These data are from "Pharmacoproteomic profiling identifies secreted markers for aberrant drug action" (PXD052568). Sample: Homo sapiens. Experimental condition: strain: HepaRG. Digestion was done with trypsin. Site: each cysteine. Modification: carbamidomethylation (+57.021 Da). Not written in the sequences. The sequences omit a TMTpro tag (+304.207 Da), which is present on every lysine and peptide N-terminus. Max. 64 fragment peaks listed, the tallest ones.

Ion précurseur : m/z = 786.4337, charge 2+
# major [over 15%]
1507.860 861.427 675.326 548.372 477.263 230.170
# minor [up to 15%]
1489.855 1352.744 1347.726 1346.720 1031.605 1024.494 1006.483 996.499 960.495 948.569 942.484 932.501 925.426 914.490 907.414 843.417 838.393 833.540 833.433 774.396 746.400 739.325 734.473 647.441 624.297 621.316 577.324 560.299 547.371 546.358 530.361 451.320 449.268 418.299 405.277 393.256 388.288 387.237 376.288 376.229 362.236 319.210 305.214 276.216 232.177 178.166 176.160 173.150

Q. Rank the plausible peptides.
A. GDM(+15.99)DVSVPK, probability 99%

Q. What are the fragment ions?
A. 305.214 = cleaved tag | 362.236 = b1 | 449.268 = a2 | 451.320 = y1 | 477.263 = b2 | 530.361 = y2-H2O | 548.372 = y2 | 560.299 = b3-CH4SO | 624.297 = b3 | 647.441 = y3 | 675.326 = b4-CH4SO | 734.473 = y4 | 739.325 = b4 | 774.396 = b5-CH4SO | 833.540 = y5 | 838.393 = b5 | 861.427 = b6-CH4SO | 907.414 = b6-H2O | 925.426 = b6 | 948.569 = y6 | 960.495 = b7-CH4SO | 996.499 = a7 | 1006.483 = b7-H2O | 1024.494 = b7 | 1031.605 = y7-CH4SO

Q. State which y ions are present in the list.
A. y1, y2, y3, y4, y5 and y6.

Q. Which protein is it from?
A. Neuroblast differentiation-associated protein AHNAK (AHNAK, Q09666), residues 1669 to 1677.

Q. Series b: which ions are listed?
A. b1, b2, b3, b4, b5, b6 and b7.

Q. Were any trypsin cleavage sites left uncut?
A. No site was missed.